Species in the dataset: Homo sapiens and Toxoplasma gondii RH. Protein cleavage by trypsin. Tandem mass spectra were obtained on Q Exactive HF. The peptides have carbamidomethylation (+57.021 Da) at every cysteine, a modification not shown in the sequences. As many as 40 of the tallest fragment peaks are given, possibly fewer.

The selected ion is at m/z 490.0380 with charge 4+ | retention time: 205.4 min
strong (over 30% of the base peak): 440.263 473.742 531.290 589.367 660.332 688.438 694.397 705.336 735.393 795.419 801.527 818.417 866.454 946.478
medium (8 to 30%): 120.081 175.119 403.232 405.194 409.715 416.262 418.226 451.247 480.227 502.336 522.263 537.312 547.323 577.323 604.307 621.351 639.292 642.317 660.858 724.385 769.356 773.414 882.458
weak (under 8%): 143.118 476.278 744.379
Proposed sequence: IHHTTDLQPLLVSTILR
Confidence in the match: confident
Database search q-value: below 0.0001; From protein: Transcription factor/nuclear export subunit 2 (BN1205_018210, V4Z7M7); Position in protein: 1460-1476; Measured neutral mass: 1956.123 Da
Assigned peaks: 589.367 [y5], 946.478 [b8], 688.438 [y6], 801.527 [y7], 818.417 [b7], 473.742 [b8^2], 705.336 [b6], 175.119 [y1], 502.336 [y4], 409.715 [b7^2], 522.263 [b9^2]